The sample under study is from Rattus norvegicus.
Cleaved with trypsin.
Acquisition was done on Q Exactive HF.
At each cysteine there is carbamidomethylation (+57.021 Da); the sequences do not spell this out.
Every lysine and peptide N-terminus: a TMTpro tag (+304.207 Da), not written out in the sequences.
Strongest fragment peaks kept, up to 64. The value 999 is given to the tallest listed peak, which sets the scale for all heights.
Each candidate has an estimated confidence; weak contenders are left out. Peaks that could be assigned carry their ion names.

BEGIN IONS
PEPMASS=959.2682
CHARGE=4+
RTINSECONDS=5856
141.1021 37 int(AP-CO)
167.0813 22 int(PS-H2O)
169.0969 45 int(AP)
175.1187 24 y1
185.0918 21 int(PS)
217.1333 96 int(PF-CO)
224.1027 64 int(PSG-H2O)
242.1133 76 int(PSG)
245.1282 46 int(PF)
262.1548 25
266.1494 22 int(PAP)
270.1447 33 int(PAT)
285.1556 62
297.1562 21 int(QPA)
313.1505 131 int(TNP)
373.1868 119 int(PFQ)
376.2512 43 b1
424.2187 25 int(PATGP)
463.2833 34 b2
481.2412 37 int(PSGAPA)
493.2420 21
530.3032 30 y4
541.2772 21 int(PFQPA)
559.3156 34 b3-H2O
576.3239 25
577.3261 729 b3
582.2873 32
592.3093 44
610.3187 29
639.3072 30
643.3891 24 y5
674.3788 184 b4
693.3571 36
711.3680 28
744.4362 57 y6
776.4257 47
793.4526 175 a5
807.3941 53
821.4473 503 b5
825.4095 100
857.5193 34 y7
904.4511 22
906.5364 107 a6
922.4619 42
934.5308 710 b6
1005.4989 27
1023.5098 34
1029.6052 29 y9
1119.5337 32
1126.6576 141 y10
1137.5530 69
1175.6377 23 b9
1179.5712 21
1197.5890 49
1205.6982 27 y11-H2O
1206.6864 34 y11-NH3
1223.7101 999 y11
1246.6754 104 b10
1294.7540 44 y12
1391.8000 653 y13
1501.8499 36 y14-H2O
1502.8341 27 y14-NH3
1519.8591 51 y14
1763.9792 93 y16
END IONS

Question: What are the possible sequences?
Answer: ASNPFLPSGAPATGPSVTNPFQPAPPATLTLNQLR (firm)

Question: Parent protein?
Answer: Epsin-1 (Epn1, O88339), residues 499 to 533.

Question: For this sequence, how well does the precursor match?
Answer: Calculated m/z: 959.2682; error: 0.0 ppm.